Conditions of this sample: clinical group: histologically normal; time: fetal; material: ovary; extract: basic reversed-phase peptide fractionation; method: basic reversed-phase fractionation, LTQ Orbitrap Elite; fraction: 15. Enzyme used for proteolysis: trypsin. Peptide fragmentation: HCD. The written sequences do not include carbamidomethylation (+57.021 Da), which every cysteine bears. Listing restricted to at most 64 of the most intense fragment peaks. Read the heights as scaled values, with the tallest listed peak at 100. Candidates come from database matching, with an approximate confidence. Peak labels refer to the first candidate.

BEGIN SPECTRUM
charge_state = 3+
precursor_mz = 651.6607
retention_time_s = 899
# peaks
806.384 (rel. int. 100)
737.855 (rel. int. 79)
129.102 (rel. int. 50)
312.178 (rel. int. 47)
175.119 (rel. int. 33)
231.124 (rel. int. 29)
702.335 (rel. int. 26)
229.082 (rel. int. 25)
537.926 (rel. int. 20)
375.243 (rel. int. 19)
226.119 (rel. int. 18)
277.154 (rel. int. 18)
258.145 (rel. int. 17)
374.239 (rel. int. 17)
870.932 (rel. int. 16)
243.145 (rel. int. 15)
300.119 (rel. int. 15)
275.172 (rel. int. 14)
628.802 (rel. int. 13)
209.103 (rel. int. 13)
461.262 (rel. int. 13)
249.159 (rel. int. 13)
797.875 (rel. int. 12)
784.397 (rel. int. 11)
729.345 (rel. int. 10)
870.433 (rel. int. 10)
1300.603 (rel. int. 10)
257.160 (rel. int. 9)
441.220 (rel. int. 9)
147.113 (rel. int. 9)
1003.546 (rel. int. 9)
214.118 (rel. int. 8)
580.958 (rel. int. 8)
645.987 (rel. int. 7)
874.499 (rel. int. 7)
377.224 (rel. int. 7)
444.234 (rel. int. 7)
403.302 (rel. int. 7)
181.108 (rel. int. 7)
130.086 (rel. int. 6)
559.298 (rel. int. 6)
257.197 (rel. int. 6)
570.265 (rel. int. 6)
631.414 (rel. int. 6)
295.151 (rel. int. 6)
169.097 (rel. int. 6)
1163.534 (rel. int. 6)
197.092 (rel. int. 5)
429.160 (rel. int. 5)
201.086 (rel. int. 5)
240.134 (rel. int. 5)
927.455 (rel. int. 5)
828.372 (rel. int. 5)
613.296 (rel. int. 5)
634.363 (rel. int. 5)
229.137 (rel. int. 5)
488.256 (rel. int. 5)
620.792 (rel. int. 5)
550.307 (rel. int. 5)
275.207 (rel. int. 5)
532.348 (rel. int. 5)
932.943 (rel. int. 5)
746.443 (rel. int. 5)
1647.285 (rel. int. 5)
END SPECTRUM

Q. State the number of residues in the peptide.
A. The peptide is 17 residues long.

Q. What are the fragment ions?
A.
mz,ion
175.119,y1
181.108,internal HA-CO
197.092,b2-NH3
209.103,internal HA
214.118,b2
243.145,internal NK
295.151,y2-NH3
312.178,y2
441.220,y3
461.262,b4-H2O
537.926,y14^3+
550.307,b5
570.265,y4
628.802,y11^2+
645.987,p-NH3^3+
702.335,y12^2+
729.345,y13-NH3^2+
737.855,y13^2+
797.875,y14-NH3^2+
806.384,y14^2+
870.433,y15^2+
870.932,y15^2+ M+1
927.455,y16^2+

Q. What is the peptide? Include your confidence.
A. VNKHAFSGGRDTIEEHR (confidence 0.99)